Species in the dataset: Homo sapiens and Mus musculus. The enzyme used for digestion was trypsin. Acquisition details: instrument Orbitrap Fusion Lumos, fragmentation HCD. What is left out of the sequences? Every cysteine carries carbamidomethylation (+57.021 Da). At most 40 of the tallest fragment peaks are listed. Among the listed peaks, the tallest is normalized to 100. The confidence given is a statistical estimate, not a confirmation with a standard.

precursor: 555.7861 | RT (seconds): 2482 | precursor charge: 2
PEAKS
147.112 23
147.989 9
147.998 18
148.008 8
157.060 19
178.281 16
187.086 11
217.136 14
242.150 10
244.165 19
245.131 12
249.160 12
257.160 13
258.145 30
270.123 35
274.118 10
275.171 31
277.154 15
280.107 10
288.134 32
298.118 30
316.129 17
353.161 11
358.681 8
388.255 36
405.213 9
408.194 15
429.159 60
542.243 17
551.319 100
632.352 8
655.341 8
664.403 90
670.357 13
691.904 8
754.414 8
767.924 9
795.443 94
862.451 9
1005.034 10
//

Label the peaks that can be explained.
- y1, 147.112
- y2, 275.171
- y3, 388.255
- y4, 551.319
- y5, 664.403
- y6, 795.443
- b2, 316.129
- y2-H2O, 257.160
- y2-NH3, 258.145
- b2-H2O, 298.118
- b3-H2O, 429.159
- b4-H2O, 542.243
- a2, 288.134
- int ML-CO, 217.136
- int IQ, 242.150
- int ML, 245.131
- int LY-CO, 249.160
- int LY, 277.154
- int YIQ, 405.213
- int MLY, 408.194

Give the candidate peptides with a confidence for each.
EWMLYIQK [confident, 99%]

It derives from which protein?
Centlein (CNTLN, Q9NXG0, Homo sapiens), residues 1361 to 1368 (shared; other genes: 1).

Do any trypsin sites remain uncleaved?
Zero missed sites.

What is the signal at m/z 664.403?
m/z 664.403 is labelled y5, which refers to the last 5 residues (LYIQK), charge 1+.

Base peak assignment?
At m/z 551.319 the ion is y4, which denotes the last 4 residues (YIQK), charge 1+.